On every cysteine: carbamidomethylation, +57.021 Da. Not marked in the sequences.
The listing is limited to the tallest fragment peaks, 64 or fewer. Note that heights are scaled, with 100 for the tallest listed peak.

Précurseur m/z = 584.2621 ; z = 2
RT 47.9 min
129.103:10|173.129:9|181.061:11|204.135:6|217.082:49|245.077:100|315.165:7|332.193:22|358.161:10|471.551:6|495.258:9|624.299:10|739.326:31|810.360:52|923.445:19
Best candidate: DEIADEYQGK
Probability: 0.99
Monoisotopic mass: 1166.5091 Da; Explained intensity: 93%; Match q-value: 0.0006; Precursor neutral mass: 1166.510 Da; Specificity: one end was not made by the enzyme
Annotation: 204.135 [y2]; 332.193 [y3]; 495.258 [y4]; 624.299 [y5]; 739.326 [y6]; 810.360 [y7]; 923.445 [y8]; 245.077 [b2]; 358.161 [b3]; 129.103 [y1-H2O]; 315.165 [y3-NH3]; 217.082 [a2]

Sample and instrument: Protein digestion was performed with trypsin. Which instrument? Q Exactive HF.